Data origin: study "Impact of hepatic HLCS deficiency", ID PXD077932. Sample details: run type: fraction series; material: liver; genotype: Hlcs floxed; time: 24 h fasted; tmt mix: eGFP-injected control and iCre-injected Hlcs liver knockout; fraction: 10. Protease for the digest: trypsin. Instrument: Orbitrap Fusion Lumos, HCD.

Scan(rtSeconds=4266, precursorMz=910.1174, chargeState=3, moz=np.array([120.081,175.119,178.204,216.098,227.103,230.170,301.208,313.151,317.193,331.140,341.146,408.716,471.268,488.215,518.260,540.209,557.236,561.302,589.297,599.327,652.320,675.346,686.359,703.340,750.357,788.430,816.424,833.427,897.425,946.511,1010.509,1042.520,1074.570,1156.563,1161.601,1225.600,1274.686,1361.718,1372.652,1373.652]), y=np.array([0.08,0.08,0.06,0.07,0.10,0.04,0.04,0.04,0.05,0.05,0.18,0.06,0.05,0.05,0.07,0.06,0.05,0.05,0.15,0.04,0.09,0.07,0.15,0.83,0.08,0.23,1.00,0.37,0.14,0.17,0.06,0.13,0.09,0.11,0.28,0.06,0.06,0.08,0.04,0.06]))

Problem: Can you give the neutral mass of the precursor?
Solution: Evaluating 3 × (m/z − 1.00728) gives 2727.330 Da.

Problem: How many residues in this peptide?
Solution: The peptide has 23 residues.

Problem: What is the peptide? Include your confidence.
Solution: [TMT6plex]-AC[Carbamidomethyl]GANLPENFSISQIFSQAM[Oxidation]AAR
Est. probability: 0.99
Other contenders: none in contention

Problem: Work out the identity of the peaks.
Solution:
175.119 y1 +R
317.193 y3 +AA
750.357 y7
897.425 y8 +F
1010.509 y9 +I
1225.600 y11 +SQ
301.208 b1 +[TMT6plex]-A
518.260 b3 +C[Carbamidomethyl]G
589.297 b4 +A
703.340 b5 +N
816.424 b6 +L
1042.520 b8 +PE
1156.563 b9 +N
471.268 y5-CH4SO
599.327 y6-CH4SO
686.359 y7-CH4SO
833.427 y8-CH4SO
946.511 y9-CH4SO
1074.570 y10-CH4SO
1161.601 y11-CH4SO
1274.686 y12-CH4SO
1361.718 y13-CH4SO
1372.652 b11-H2O
561.302 a4
675.346 a5
788.430 a6
216.098 internal SQ
227.103 internal PE
341.146 internal PEN
488.215 internal PENF
120.081 imm F
230.170 cleaved tag
1373.652 b11-H2O 13C